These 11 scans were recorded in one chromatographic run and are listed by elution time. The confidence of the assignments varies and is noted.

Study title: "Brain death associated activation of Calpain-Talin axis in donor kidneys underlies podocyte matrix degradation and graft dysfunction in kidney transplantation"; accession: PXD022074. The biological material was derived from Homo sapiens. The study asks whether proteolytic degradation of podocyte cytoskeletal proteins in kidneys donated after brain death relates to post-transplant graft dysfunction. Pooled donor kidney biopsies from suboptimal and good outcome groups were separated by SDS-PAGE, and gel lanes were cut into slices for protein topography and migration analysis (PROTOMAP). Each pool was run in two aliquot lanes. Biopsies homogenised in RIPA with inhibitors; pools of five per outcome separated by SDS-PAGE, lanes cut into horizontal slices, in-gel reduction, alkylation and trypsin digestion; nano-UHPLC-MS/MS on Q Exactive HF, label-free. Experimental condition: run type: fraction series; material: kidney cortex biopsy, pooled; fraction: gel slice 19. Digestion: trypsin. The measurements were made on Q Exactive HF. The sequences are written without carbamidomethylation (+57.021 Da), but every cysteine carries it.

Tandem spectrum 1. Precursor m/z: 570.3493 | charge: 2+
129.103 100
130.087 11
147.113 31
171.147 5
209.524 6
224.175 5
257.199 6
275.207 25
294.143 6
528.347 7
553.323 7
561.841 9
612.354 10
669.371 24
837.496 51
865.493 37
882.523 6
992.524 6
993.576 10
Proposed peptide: QVRVEGPVKK, highly likely
Mods: none
Calculated monoisotopic mass: 1138.6822 Da
Protein: Pyridoxine-5'-phosphate oxidase (PNPO, Q9NVS9)
Taxon: Homo sapiens
Fragment ions: 147.113 (y1) | 275.207 (y2) | 528.347 (y5) | 612.354 (b5) | 669.371 (b6) | 865.493 (b8) | 993.576 (b9) | 129.103 (y1-H2O) | 130.087 (y1-NH3) | 257.199 (y2-H2O) | 837.496 (a8) | 561.841 (precursor-NH3++)

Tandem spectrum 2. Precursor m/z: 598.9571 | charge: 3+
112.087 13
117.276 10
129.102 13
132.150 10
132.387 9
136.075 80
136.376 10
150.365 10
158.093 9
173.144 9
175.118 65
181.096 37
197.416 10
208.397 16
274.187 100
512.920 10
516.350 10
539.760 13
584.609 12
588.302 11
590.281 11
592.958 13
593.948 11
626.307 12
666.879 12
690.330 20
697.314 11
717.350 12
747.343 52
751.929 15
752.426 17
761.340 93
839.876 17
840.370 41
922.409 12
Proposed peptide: VCREFTEREQGEVR, highly likely
Mods: only the fixed ones
Calculated monoisotopic mass: 1793.8479 Da
Protein: Ubiquitin carboxyl-terminal hydrolase isozyme L1 (UCHL1, P09936)
Taxon: Homo sapiens
Fragment ions: 175.118 (y1) | 274.187 (y2) | 588.302 (y5) | 717.350 (y6) | 690.330 (y11++) | 922.409 (b7) | 539.760 (b8++) | 761.340 (b12++) | 158.093 (y1-NH3) | 839.876 (y13-NH3++) | 592.958 (precursor-H2O+++) | 112.087 (immonium R-NH3)

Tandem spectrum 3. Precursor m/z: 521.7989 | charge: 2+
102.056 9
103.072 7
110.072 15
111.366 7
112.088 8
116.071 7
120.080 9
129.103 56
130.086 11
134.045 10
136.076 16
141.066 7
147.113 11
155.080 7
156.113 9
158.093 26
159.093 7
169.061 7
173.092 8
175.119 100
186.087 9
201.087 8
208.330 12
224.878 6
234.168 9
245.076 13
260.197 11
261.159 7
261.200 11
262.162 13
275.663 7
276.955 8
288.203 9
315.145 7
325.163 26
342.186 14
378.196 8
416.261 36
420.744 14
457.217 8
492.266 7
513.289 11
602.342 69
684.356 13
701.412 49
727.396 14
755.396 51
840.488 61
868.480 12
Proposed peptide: ANRVWGALR, almost certain
Mods: none
Calculated monoisotopic mass: 1041.5832 Da
Protein: Beta-hexosaminidase subunit beta (HEXB, P07686)
Taxon: Homo sapiens
Fragment ions: 175.119 (y1) | 288.203 (y2) | 416.261 (y4) | 602.342 (y5) | 701.412 (y6) | 186.087 (b2) | 342.186 (b3) | 684.356 (b6) | 755.396 (b7) | 378.196 (b7++) | 868.480 (b8) | 840.488 (y7-NH3) | 420.744 (y7-NH3++) | 169.061 (b2-NH3) | 325.163 (b3-NH3) | 158.093 (a2) | 727.396 (a7) | 513.289 (precursor-NH3++) | 315.145 (internal-WGA) | 112.088 (immonium R-NH3) | 159.093 (immonium W)

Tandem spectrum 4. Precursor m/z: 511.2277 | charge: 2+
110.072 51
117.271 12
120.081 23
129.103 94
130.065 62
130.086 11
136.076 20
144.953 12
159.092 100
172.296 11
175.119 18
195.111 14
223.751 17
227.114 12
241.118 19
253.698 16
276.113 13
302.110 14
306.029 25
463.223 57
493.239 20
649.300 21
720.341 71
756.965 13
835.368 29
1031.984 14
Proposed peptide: WDAWSNSR, almost certain
Mods: none
Calculated monoisotopic mass: 1020.4413 Da
Protein: Beta-crystallin B3 (CRYBB3, P26998)
Taxon: Homo sapiens
Fragment ions: 175.119 (y1) | 463.223 (y4) | 649.300 (y5) | 720.341 (y6) | 835.368 (y7) | 302.110 (b2) | 159.092 (immonium W)

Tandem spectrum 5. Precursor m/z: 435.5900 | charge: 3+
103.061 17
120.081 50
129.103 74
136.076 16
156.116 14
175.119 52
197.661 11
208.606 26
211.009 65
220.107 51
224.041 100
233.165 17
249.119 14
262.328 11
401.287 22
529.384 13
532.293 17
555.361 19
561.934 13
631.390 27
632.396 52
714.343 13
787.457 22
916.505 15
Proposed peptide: KLFEEEKLLR, almost certain
Mods: none
Calculated monoisotopic mass: 1303.7500 Da
Protein: Large ribosomal subunit protein bL9m (MRPL9, Q9BYD2)
Taxon: Homo sapiens
Fragment ions: 175.119 (y1) | 401.287 (y3) | 529.384 (y4) | 787.457 (y6) | 916.505 (y7) | 532.293 (y8++) | 120.081 (immonium F)

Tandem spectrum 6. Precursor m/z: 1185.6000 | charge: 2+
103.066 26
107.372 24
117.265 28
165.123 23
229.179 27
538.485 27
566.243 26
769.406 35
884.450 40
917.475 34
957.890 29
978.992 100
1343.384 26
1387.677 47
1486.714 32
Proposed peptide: GAAVDGGKLDVGNAEVKLEEENR, about even
Fragment ions: 917.475 (y7) | 1387.677 (y12) | 978.992 (y18++) | 769.406 (b9) | 884.450 (b10)

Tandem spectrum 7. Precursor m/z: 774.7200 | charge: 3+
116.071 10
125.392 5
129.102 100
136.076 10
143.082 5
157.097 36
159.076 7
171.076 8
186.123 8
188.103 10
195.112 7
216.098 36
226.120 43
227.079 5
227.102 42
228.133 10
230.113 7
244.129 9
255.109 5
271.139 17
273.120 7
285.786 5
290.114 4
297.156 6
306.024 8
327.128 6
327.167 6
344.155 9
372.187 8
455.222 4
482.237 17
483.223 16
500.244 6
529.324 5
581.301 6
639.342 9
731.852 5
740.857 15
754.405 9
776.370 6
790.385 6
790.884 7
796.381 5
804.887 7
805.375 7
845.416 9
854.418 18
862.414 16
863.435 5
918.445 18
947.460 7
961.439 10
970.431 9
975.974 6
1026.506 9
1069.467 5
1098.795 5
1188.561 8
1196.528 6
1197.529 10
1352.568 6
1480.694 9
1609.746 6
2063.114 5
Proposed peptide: GVNTGAVGSYIYDRDPEGKVQP, highly likely
Mods: none
Calculated monoisotopic mass: 2321.1288 Da
Protein: Cysteine-rich protein 2 (CRIP2, P52943)
Taxon: Homo sapiens
Fragment ions: 116.071 (y1) | 244.129 (y2) | 754.405 (y7) | 790.385 (y13++) | 862.414 (y15++) | 947.460 (y17++) | 975.974 (y18++) | 1026.506 (y19++) | 157.097 (b2) | 271.139 (b3) | 372.187 (b4) | 500.244 (b6) | 226.120 (y2-H2O) | 227.102 (y2-NH3) | 639.342 (y6-H2O) | 482.237 (b6-H2O) | 483.223 (b6-NH3) | 581.301 (b7-H2O) | 776.370 (b15-NH3++) | 129.102 (a2) | 159.076 (internal-TG) | 186.123 (internal-GK) | 188.103 (internal-NT-CO) | 216.098 (internal-NT) | 228.133 (internal-VQ) | 230.113 (internal-TGA) | 255.109 (internal-NTG-H2O) | 273.120 (internal-NTG) | 344.155 (internal-NTGA) | 136.076 (immonium Y) | 790.884 (y13++ M+1)

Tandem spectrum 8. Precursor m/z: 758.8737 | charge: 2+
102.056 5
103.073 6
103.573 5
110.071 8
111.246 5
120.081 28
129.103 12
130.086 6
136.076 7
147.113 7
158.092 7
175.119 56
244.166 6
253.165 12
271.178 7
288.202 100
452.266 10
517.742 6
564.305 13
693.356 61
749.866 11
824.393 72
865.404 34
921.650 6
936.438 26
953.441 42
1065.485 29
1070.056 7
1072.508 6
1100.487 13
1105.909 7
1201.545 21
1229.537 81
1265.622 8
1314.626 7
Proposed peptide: (-17.03)-QALREAGDEFELR, almost certain
Mods: cyclisation to pyroglutamate on the N-terminus
Calculated monoisotopic mass: 1515.7318 Da
Protein: Bcl-2-like protein 1 (BCL2L1, Q07817)
Taxon: Homo sapiens
Fragment ions: 175.119 (y1) | 288.202 (y2) | 564.305 (y4) | 693.356 (y5) | 865.404 (y7) | 936.438 (y8) | 1065.485 (y9) | 452.266 (b4) | 824.393 (b8) | 953.441 (b9) | 1100.487 (b10) | 1229.537 (b11) | 158.092 (y1-NH3) | 271.178 (y2-NH3) | 1072.508 (a10) | 1201.545 (a11) | 749.866 (precursor-H2O++) | 102.056 (immonium E) | 120.081 (immonium F)

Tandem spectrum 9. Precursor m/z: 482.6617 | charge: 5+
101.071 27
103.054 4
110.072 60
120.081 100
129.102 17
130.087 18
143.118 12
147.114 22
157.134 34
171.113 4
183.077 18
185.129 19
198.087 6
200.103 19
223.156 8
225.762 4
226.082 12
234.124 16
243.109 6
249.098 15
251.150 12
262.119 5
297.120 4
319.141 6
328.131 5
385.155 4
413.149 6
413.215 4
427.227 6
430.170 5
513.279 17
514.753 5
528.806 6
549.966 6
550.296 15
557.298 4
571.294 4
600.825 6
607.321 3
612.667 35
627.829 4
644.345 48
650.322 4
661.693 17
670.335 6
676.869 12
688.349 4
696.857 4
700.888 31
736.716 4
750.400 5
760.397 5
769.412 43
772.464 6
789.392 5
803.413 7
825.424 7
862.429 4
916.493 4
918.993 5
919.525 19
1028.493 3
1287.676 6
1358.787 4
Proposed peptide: IAQNFGLQHLSSGHFLRENIK, almost certain
Mods: none
Calculated monoisotopic mass: 2408.2713 Da
Protein: Adenylate kinase 4, mitochondrial (AK4, P27144)
Taxon: Homo sapiens
Fragment ions: 147.114 (y1) | 772.464 (y6) | 919.525 (y7) | 528.806 (y8++) | 600.825 (y10++) | 1287.676 (y11) | 644.345 (y11++) | 700.888 (y12++) | 769.412 (y13++) | 513.279 (y13+++) | 612.667 (y16+++) | 661.693 (y17+++) | 185.129 (b2) | 427.227 (b4) | 129.102 (y1-H2O) | 130.087 (y1-NH3) | 760.397 (y13-H2O++) | 157.134 (a2) | 143.118 (internal-GL-CO) | 171.113 (internal-GL) | 200.103 (internal-AQ) | 223.156 (internal-HL-CO) | 234.124 (internal-NF-CO) | 243.109 (internal-QN) | 251.150 (internal-HL) | 262.119 (internal-NF) | 319.141 (internal-NFG) | 101.071 (immonium Q) | 110.072 (immonium H) | 120.081 (immonium F)

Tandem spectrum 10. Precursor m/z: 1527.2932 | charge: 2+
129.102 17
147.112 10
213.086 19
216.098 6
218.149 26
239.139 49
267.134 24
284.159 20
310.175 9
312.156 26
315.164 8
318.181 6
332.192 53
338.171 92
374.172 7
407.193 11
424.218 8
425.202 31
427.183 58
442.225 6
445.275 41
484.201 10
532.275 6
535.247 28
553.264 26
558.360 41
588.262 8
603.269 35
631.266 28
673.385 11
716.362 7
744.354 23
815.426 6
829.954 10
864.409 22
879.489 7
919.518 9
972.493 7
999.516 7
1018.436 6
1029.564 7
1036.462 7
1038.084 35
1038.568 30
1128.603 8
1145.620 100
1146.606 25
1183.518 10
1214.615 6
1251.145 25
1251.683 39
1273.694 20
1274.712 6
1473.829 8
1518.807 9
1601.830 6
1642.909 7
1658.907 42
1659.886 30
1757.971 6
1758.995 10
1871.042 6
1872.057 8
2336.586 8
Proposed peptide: unassigned

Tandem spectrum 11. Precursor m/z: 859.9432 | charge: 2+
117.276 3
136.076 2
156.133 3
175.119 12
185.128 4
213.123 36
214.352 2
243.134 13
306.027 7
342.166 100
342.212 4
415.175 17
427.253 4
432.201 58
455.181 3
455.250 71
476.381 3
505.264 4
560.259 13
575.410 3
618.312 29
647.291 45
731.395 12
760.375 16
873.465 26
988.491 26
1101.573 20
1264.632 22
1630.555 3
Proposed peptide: (+42.01)-GLELYLDLLSQPCR, almost certain
Mods: acetylation on the N-terminus
Calculated monoisotopic mass: 1717.8709 Da
Protein: Glutathione S-transferase theta-1 (GSTT1, P30711)
Taxon: Homo sapiens
Fragment ions: 175.119 (y1) | 432.201 (y3) | 560.259 (y4) | 647.291 (y5) | 760.375 (y6) | 873.465 (y7) | 988.491 (y8) | 1101.573 (y9) | 1264.632 (y10) | 213.123 (b2) | 342.166 (b3) | 455.250 (b4) | 618.312 (b5) | 731.395 (b6) | 415.175 (y3-NH3) | 185.128 (a2) | 427.253 (a4) | 243.134 (internal-LE) | 505.264 (internal-LYLD) | 136.076 (immonium Y)